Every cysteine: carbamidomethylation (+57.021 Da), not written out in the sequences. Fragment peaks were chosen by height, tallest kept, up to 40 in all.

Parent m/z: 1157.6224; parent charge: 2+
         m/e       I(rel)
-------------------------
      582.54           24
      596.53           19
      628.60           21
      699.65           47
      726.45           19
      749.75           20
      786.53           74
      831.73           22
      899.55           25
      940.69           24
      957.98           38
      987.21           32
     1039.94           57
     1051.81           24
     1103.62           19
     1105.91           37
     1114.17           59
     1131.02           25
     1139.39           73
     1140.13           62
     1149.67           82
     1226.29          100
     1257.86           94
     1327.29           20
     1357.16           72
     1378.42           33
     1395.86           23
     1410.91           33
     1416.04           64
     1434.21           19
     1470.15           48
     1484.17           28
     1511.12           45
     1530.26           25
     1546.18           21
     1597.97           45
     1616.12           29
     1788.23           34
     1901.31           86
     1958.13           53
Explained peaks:
y7+	699.65
y8+	786.53
y9+	899.55
b9-H2O+	940.69
b10-H2O+	1039.94
a11+	1131.02
y12+	1257.86
y13+	1357.16
b13+	1416.04
y14+	1470.15
b14-H2O+	1511.12
b15+	1616.12
b17+	1788.23
b18+	1901.31
b19+	1958.13
Ranking:
- TTIAETEVLVTQEISGDLGPLK	90%
Modified residues: none
Molecular formula: C101H172N24O37
Error: -0.6 ppm
Explained intensity: 46%
Neutral mass: 2313.230 Da
Order not shown by the fragments: T1-V8, T11-E13, G16-D17, P20-K22

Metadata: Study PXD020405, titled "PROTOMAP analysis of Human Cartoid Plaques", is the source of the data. Sample source (organism): Homo sapiens. Recorded for this sample: material: carotid atherosclerotic plaque tissue; clinical group: carotid atherosclerosis; method: SDS-PAGE in-gel tryptic digest, label-free LC-MS/MS; fraction: gel band 2. Proteolytic enzyme: trypsin. Which fragmentation method? CID. Fragments were measured at unit resolution, so match them within 0.5 m/z.